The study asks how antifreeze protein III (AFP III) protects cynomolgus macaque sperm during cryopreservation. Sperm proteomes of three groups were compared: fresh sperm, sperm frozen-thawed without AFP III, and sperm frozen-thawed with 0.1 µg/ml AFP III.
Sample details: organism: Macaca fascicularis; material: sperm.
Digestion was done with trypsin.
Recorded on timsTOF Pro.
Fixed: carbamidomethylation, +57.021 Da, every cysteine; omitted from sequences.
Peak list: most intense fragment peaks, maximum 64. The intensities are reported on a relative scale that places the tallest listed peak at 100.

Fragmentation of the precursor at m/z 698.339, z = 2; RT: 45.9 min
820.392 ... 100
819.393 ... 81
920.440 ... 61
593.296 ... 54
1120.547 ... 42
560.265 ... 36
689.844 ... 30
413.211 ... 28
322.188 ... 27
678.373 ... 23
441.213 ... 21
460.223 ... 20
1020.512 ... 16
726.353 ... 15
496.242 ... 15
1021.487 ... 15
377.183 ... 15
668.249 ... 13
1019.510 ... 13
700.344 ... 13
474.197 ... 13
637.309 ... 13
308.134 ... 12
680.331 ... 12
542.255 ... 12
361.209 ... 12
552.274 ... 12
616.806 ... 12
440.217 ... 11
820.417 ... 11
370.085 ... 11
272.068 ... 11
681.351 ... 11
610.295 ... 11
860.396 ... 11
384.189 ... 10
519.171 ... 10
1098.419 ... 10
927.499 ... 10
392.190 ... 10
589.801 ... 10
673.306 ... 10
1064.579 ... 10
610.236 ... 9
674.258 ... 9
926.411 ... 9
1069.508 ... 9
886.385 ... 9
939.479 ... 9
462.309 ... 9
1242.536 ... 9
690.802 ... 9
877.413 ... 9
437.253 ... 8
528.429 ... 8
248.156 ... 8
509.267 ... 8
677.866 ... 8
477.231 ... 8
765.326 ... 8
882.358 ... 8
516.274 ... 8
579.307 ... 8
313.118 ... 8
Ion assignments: 322.188 = y2 | 593.296 = y5 | 819.393 = y7 | 920.440 = y8 | 1019.510 = y9 | 1120.547 = y10 | 377.183 = b3 | 860.396 = b8 | 552.274 = y10-17^2 | 560.265 = b5-17 | 689.844 = prec-17^2 | 1020.512 = y9 13C
Interpretation: QFTVTPEGVDFR (0.99)
Mods: none
Calculated monoisotopic mass: 1394.6830 Da
Peptide ends: one end was not made by the enzyme
Order taken from the database: Q1-F2, P6-E7, V9-D10, F11-R12